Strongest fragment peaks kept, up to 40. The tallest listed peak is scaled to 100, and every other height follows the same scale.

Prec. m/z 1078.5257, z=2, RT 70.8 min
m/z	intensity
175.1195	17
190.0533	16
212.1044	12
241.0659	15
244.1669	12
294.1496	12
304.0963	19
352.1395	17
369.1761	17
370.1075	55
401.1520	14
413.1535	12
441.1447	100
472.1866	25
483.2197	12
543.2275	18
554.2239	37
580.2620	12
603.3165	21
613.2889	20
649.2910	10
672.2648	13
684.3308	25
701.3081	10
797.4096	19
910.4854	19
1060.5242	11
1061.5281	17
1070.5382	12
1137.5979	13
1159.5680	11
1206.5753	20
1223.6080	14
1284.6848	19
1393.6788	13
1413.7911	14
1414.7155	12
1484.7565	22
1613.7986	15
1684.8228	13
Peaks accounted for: b_1+ = 190.0533, b_2+ = 304.0963, PAAE internal = 369.1761, b_3+ = 401.1520, b_4+ = 472.1866, b_5+ = 543.2275, y_5+ = 613.2889, b_6+ = 672.2648, y_6+ = 684.3308, y_7+ = 797.4096, y_8+ = 910.4854, y_10+ = 1137.5979, y_11+ = 1284.6848, y_13+ = 1484.7565, y_14+ = 1613.7986, y_15+ = 1684.8228
Best candidate: [+42.0106]-M[+15.9949]NPAAEAEFNILLATDSYK (prob. 99%)
Calculated mass: 2155.0143 Da | Backbone bonds with an ion: 12 of 18 | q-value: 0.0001 | Observed mass: 2155.037 Da | Order not shown by the fragments: A7-E8, N10-I11, T15-K19

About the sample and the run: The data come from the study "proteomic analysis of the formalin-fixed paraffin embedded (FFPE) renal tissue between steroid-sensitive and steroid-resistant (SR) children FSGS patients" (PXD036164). The sample was obtained from Homo sapiens. Sample details: material: kidney biopsy, formalin-fixed paraffin-embedded; clinical group: focal segmental glomerulosclerosis (children). Protein digestion was performed with trypsin. Instrument: Q Exactive HF, HCD.